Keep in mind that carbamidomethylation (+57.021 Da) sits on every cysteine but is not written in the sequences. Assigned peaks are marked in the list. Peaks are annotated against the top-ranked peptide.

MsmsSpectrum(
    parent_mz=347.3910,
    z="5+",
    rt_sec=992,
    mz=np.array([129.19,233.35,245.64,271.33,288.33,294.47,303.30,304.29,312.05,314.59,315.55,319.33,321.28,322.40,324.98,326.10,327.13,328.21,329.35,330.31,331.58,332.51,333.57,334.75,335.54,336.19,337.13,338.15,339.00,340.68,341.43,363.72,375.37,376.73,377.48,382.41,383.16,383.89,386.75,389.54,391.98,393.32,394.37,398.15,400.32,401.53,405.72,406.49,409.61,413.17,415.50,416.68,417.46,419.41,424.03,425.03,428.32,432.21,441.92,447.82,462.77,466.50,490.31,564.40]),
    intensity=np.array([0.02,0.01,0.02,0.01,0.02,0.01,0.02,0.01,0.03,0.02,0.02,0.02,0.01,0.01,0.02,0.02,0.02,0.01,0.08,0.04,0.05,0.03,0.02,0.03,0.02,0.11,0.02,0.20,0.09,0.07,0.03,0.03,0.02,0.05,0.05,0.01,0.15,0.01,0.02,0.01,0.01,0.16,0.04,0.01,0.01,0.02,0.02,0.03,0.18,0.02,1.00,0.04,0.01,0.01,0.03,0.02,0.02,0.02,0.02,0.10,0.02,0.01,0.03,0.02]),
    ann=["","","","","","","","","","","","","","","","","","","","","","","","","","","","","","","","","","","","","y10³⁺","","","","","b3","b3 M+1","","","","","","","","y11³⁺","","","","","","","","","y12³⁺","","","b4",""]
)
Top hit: KTYPPNTVIHHNVGR (confidence 70%)
Measured neutral mass: 1731.919 Da

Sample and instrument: Origin (species): Magallana gigas. Sample conditions: material: gill mitochondria; extract: phosphoprotein-enriched mitochondrial proteins. Proteins were digested with trypsin. Fragmented using CID. Fragments were measured at unit resolution, so match them within 0.5 m/z.